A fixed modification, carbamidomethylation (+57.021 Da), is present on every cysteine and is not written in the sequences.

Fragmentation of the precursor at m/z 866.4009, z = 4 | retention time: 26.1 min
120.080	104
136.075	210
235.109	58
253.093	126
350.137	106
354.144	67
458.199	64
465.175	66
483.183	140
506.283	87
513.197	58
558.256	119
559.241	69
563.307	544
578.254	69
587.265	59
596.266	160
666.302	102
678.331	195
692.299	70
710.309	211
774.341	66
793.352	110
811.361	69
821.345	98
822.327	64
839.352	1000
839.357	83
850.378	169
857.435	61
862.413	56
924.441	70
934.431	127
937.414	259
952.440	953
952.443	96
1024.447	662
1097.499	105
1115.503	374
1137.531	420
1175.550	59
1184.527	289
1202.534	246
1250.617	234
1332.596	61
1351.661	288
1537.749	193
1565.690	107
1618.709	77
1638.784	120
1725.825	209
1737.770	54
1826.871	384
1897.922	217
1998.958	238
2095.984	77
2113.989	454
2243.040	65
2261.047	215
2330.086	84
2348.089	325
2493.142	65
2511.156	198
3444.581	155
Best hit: DHTELNELYSFDTATSTWTLLSSGDDGPPHR, fair or HDTELNELYSFDTATSTWTLLSSGDDGPPHR, speculative
The peaks leave doubt about the order of one residue pair.
Precursor neutral mass: 3461.574 Da
What each peak is under the best match: 506.283: y_4; 563.307: y_5; 678.331: y_6; 793.352: y_7; 850.378: y_8; 937.414: y_9; 1024.447: y_10; 1137.531: y_11; 1250.617: y_12; 1351.661: y_13; 1537.749: y_14; 1638.784: y_15; 1725.825: y_16; 1826.871: y_17; 1897.922: y_18; 1998.958: y_19; 2113.989: y_20; 2261.047: y_21; 2348.089: y_22; 2511.156: y_23; 253.093: b_2; 354.144: b_3; 483.183: b_4; 596.266: b_5; 710.309: b_6; 839.352: b_7; 952.440: b_8; 1115.503: b_9; 558.256: b_9++; 1202.534: b_10; 1565.690: b_13; 1737.770: b_15; 2095.984: y_20-H2O; 2243.040: y_21-H2O; 2330.086: y_22-H2O; 2493.142: y_23-H2O; 465.175: b_4-H2O; 578.254: b_5-H2O; 692.299: b_6-H2O; 821.345: b_7-H2O; 822.327: b_7-NH3; 934.431: b_8-H2O; 1097.499: b_9-H2O; 1184.527: b_10-H2O; 1332.596: b_11-NH3; 666.302: b_11-H2O++; 774.341: b_13-H2O++; 1618.709: b_14-H2O; 811.361: a_7; 924.441: a_8; 235.109: internal SF; 350.137: internal SFD; 513.197: internal YSFD; 120.080: immonium F; 136.075: immonium Y

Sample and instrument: Sample details: organism: Hordeum vulgare; strain: Golden Promise; material: embryo; extract: phosphopeptide enrichment (HAMMOC, titania). Protein cleavage by trypsin. Source instrument: TripleTOF 5600.